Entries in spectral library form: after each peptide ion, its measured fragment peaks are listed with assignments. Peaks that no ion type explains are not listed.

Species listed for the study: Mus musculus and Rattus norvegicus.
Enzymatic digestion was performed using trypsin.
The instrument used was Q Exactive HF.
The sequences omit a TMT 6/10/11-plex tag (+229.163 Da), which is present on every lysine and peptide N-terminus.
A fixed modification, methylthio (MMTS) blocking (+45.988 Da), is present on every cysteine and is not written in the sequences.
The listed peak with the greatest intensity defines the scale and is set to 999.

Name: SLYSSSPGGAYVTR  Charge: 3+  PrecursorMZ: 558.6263
136.075 / 999 "immonium Y"
155.081 / 161 "internal PG"
157.096 / 28 "internal SP-CO"
158.092 / 92 "y1-NH3"
175.118 / 218 "y1"
185.091 / 22 "internal SP"
186.086 / 67 "internal GGA"
201.122 / 26 "internal VT"
212.102 / 228 "internal PGG"
230.169 / 313 "intact tag"
259.138 / 119 "y2-NH3"
276.165 / 82 "y2"
283.139 / 163 "internal PGGA"
289.206 / 155 "a1"
317.200 / 658 "b1"
349.148 / 53 "internal GGAY"
358.207 / 29 "y3-NH3"
375.233 / 122 "y3"
402.289 / 229 "a2"
410.717 / 511 "y8^2+"
412.274 / 19 "b2-H2O"
430.284 / 927 "b2"
446.201 / 72 "internal PGGAY"
538.295 / 228 "y4"
565.350 / 126 "a3"
593.346 / 422 "b3"
609.332 / 53 "y5"
652.384 / 60 "a4"
662.368 / 203 "b4-H2O"
666.354 / 279 "y6"
680.378 / 302 "b4"
723.374 / 898 "y7"
739.415 / 69 "a5"
749.399 / 332 "b5-H2O"
767.408 / 212 "b5"
803.401 / 24 "y8-NH3"
820.426 / 782 "y8"
826.445 / 168 "a6"
836.431 / 183 "b6-H2O"
854.440 / 273 "b6"
907.459 / 49 "y9"
Reliability: near certain, 99%